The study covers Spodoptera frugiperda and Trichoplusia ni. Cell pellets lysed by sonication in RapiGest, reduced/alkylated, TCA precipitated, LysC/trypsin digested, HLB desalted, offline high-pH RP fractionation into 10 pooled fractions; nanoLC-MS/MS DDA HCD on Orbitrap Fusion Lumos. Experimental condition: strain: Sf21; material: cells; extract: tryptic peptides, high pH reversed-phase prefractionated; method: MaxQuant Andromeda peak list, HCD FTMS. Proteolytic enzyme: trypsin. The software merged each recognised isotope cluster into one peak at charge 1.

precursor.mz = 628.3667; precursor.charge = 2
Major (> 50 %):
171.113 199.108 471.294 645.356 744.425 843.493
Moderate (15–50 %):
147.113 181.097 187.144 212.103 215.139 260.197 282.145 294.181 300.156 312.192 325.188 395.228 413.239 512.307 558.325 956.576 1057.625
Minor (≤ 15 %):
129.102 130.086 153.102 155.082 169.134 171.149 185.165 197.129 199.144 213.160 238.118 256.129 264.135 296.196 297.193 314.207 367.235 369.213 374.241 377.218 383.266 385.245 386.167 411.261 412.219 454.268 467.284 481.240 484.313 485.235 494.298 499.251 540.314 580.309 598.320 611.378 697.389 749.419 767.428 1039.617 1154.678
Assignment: TPTLVVSSPNIK
Match probability: 0.99
Formula: C56H98N14O18
Calculated mass: 1254.7184 Da
Error: +0.4 ppm
Intensity explained: 90%
Bonds covered: 11 of 11
Precursor neutral mass: 1254.719 Da
Stretches of unproven order: none
Explained peaks:
* 129.10 = y1-H2O+
* 130.09 = y1-NH3+
* 147.11 = y1+
* 171.11 = a2+
* 171.15 = int VV-CO
* 181.10 = b2-H2O+
* 185.17 = int LV-CO
* 187.14 = int TL-CO
* 197.13 = int TL-H2O
* 199.11 = b2+
* 199.14 = int VV
* 212.10 = int PN
* 213.16 = int LV
* 215.14 = int TL
* 260.20 = y2+
* 282.15 = b3-H2O+
* 294.18 = int PTL-H2O
* 296.20 = int TLV-H2O
* 300.16 = b3+
* 312.19 = int PTL
* 314.21 = int TLV
* 325.19 = int PNI
* 374.24 = y3+
* 385.25 = a4+
* 386.17 = int SSPN
* 395.23 = b4-H2O+
* 411.26 = int PTLV
* 412.22 = int SPNI
* 413.24 = b4+
* 454.27 = y4-NH3+
* 471.29 = y4+
* 484.31 = a5+
* 494.30 = b5-H2O+
* 512.31 = b5+
* 540.31 = y5-H2O+
* 558.33 = y5+
* 611.38 = b6+
* 645.36 = y6+
* 744.43 = y7+
* 767.43 = b8-H2O+
* 843.49 = y8+
* 956.58 = y9+
* 1039.62 = y10-H2O+
* 1057.63 = y10+
* 1154.68 = y11+